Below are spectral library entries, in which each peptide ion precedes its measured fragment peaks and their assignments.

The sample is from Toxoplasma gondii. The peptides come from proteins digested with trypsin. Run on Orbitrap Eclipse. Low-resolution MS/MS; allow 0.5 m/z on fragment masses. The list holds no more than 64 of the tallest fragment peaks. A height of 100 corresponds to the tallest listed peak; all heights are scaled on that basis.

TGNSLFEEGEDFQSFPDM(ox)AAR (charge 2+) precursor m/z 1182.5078
110.06/15.3
120.07/17.3 [imm F]
175.12/22.2 [y1]
235.20/21.0
273.11/14.6 [b3]
315.09/15.6
342.19/38.5 [b4-18]
355.20/15.1
360.22/34.0 [b4]
400.25/44.1
410.30/22.2
427.32/21.0
428.24/28.6
438.20/20.1
445.19/21.8
455.32/24.5 [b5-18]
456.31/26.5 [b5-17]
464.28/28.1 [y4]
473.34/14.5 [b5]
532.25/15.0
540.29/14.6
557.31/14.9
585.39/25.4
612.39/100.0
613.35/33.5
659.28/14.3 [y6-17]
676.37/99.4 [y6]
677.45/36.6 [y6 isotope]
714.35/15.1
759.42/19.9
823.55/26.3 [y7]
824.56/20.1
846.47/34.5
878.46/15.6 [b8]
896.56/17.4
910.51/35.4 [y8]
911.53/24.0 [y8 isotope]
957.52/15.1
958.62/14.6
974.51/18.7
1121.61/43.9
1122.54/22.0
1174.46/18.1
1185.65/14.6 [y10]
1186.74/22.1
1236.67/24.6
1237.68/19.7
1300.67/21.5 [y11]
1301.71/14.5 [y11 isotope]
1365.77/16.6
1422.77/39.3
1423.79/40.6
1424.85/14.9
1486.73/27.2 [y13]
1487.80/36.9
1551.84/32.7
1552.77/24.0
1616.73/15.8
1680.89/19.4
1681.80/17.2
1745.83/15.4
1828.98/26.8
1829.96/16.1
1892.92/19.5
Confidence: secure

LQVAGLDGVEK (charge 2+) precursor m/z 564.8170
84.03/28.1
86.11/100.0
120.10/31.2
129.13/36.0 [y1-18]
131.13/36.9
147.13/14.2 [y1]
159.05/21.2
171.10/14.3
175.15/29.8
187.05/14.9
200.21/17.9
201.24/23.3
215.13/21.7
219.17/29.5
225.16/30.2 [b2-17]
226.17/19.9
242.17/64.0 [b2]
243.19/21.8
251.20/14.8
276.23/15.0 [y2]
283.10/14.5
341.32/28.7 [b3]
346.43/14.3
357.19/25.6
386.75/21.0
390.16/18.5
416.33/25.6
432.42/35.6 [y4]
443.46/18.2
444.42/15.3
460.37/13.9
464.31/16.8
481.35/15.9
484.07/14.8
487.91/16.3
500.34/23.3
514.24/17.4
520.27/17.0
531.39/35.0
532.39/14.9
538.50/16.2
540.48/25.0
546.48/22.5
547.42/22.1 [y5]
548.18/18.8
549.00/17.2
556.20/23.7 [p-18^2]
558.99/20.3
568.37/16.6
599.37/15.7
600.72/27.6
659.51/22.6
662.49/14.4
690.59/15.1
713.67/25.2
714.48/14.1
717.52/29.1 [y7]
718.50/28.3
781.58/16.4
788.55/57.6 [y8]
789.61/33.2 [y8 isotope]
886.92/17.4
887.65/85.0 [y9]
888.64/35.8 [y9 isotope]
Confidence: secure

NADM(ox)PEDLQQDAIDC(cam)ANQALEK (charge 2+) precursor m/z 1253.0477
147.21/30.8 [y1]
186.07/39.7 [b2]
243.09/26.7
262.97/27.0
276.12/28.1 [y2]
283.16/26.5 [b3-18]
301.20/27.5 [b3]
342.10/34.7
389.22/30.7 [y3]
427.25/35.8
431.33/28.4 [b4-17]
448.25/71.6 [b4]
455.25/26.6
460.23/63.5 [y4]
557.11/32.3
702.55/35.5 [y6]
717.56/33.0
730.00/39.3
781.34/34.2
827.57/36.7
867.26/28.4
902.50/37.6 [b8]
903.79/30.1
905.83/37.3
917.32/31.8
928.72/29.9
933.50/66.9 [y8]
934.60/39.4 [y8 isotope]
945.34/29.7
952.82/27.8
960.80/43.9
964.50/29.8
982.66/31.3
987.88/49.7
992.03/38.1
995.88/39.7
999.43/33.7
1013.26/31.0
1029.67/39.7 [y18^2]
1048.54/52.3 [y9]
1049.63/26.8 [y9 isotope]
1050.80/28.4
1052.80/60.1
1071.79/46.5
1099.70/28.0
1101.46/39.9
1142.07/36.3
1161.77/46.1 [y10]
1191.40/44.8
1221.45/100.0
1232.64/45.9 [y11]
1233.86/43.4
1235.88/37.4
1244.66/36.9
1316.94/46.8
1326.43/32.6
1327.61/28.4
1347.63/51.4 [y12]
1348.94/39.4
1362.63/36.0
1368.94/36.4
1372.33/28.9
1458.67/33.6
1588.10/33.9
Confidence: secure

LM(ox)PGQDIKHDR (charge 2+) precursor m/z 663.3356
129.07/7.5
169.26/6.4
175.10/14.6 [y1]
180.16/42.4
181.13/3.8
197.18/5.4
244.12/5.5
261.20/8.9 [b2]
262.19/4.0
272.29/3.1 [y2-18]
283.21/2.9
291.07/3.0
362.18/2.9
398.27/5.8
399.24/3.0
414.14/2.9
427.35/6.4 [y3]
432.11/3.4
433.45/3.0
436.14/3.5
438.44/4.1
456.15/3.4
484.58/7.8
496.94/3.6
500.27/2.9
511.44/4.6
517.10/2.8
518.41/4.3
519.75/5.3
524.51/7.6
533.51/100.0 [y9^2]
534.70/7.4
543.37/3.1 [b5]
547.68/3.6
555.12/11.0
556.20/3.7
565.62/5.7
574.99/8.3
577.35/3.6
597.58/4.7
598.49/3.3
599.50/10.0
604.60/3.0
606.76/11.3 [y10^2]
622.31/5.8
623.04/3.4
631.33/13.4
631.94/10.2
633.09/6.3
644.66/4.0
645.46/17.5
646.41/12.6
654.26/9.7 [p-18^2]
655.03/8.4
668.51/8.4 [y5]
669.50/3.2 [y5 isotope]
776.57/2.8
783.53/6.4 [y6]
891.52/8.7
911.62/3.7 [y7]
968.66/4.7 [y8]
1048.74/3.1
1065.65/59.5 [y9]
1066.65/36.6 [y9 isotope]
Confidence: secure